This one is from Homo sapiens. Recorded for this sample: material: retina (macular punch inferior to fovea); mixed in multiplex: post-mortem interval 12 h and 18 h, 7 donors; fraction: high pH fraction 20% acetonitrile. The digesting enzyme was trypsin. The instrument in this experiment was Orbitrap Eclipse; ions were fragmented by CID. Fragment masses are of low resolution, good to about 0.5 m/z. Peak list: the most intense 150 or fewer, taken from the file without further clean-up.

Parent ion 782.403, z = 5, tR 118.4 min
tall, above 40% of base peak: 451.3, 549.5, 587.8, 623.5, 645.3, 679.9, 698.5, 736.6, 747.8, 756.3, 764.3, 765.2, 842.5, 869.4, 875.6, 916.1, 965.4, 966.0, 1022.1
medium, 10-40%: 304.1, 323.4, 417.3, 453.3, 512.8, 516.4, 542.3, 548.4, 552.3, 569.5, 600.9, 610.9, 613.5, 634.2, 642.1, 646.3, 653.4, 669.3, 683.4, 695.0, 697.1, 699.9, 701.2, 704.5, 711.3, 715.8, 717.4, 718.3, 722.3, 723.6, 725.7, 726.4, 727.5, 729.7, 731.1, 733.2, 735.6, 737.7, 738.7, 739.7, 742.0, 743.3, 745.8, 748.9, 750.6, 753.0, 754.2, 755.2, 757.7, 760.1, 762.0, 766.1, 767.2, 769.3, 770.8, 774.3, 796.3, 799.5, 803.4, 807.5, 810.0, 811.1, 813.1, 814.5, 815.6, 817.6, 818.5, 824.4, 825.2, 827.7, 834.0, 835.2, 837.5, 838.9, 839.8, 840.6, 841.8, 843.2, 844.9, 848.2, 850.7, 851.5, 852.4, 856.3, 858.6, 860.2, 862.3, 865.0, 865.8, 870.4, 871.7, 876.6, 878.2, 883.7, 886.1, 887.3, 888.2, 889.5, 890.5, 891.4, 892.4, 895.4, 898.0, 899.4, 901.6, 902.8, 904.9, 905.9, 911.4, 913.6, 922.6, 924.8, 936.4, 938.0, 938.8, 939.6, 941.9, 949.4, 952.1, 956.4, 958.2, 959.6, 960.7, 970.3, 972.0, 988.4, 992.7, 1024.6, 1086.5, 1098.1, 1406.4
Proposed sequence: [TMTpro]-NITDYLIEEVSAEEEELLGSSGGAPPEEPPK[TMTpro]
Match probability: 90%
Could also be: -
Modifications: a TMTpro tag on the N-terminus and a TMTpro tag on K31; Formula: C159[13C]14H273N35[15N]4O62; Monoisotopic mass: 3906.9759 Da; Measured neutral mass: 3906.979 Da; Order taken from the database: N1-Y5, I7-A24, P25-E27
Identified fragments: 451.3 y1, 548.4 y2, 549.5 y7++, 645.3 y3, 646.3 y3 M+1, 774.3 y4, 911.4 b5, 1024.6 b6, 1406.4 b24++